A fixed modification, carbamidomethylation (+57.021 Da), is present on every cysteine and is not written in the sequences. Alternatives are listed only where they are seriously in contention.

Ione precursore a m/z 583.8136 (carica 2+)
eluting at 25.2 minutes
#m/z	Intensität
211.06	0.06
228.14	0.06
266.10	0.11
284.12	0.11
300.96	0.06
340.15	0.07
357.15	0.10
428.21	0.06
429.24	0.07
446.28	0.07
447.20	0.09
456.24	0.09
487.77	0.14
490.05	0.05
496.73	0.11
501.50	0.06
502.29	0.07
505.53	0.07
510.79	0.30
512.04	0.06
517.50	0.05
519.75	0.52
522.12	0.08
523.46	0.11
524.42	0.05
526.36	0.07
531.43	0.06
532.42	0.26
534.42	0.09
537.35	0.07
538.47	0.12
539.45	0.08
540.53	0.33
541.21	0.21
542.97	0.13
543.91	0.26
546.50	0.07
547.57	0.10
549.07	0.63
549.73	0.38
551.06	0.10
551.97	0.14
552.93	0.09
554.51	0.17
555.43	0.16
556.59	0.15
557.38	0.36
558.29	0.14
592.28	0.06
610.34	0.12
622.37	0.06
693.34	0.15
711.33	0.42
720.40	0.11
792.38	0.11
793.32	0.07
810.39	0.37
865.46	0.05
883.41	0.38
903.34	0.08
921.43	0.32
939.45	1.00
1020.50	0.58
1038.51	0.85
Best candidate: KVEVTYYHK (99%)
Modifications: none; Molecular formula: C55H83N13O15; Precursor mass error: -0.4 ppm; Share of listed intensity explained: 55%; Backbone bonds with an ion: 8 of 8; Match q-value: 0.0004; Neutral mass: 1165.613 Da; Order not shown by the fragments: none
Identified fragments: 211.06 b2-NH3, 228.14 b2, 266.10 y2-H2O, 284.12 y2, 340.15 b3-NH3, 357.15 b3, 428.21 a4, 429.24 y3-H2O, 447.20 y3, 456.24 b4, 510.79 b8(2+) or y8-H2O(2+), 519.75 y8(2+), 557.38 b5, 558.29 b5+i, 592.28 y4-H2O, 610.34 y4, 693.34 y5-H2O, 711.33 y5, 720.40 b6, 792.38 y6-H2O, 810.39 y6, 865.46 b7-H2O, 883.41 b7, 939.45 y7, 1020.50 b8, 1038.51 y8

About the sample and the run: Organisms in this study: Mus musculus and Rattus norvegicus. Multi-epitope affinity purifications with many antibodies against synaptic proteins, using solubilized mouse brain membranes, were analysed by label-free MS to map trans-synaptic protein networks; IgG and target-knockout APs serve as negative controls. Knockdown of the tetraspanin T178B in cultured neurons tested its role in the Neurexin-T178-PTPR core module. Conditions of this sample: material: brain membrane fraction; treatment: affinity purification with anti-TAFA1; method: Orbitrap Elite, CID top10. Protease: trypsin. Dissociation method: CID. Fragments were measured at unit resolution, so match them within 0.5 m/z.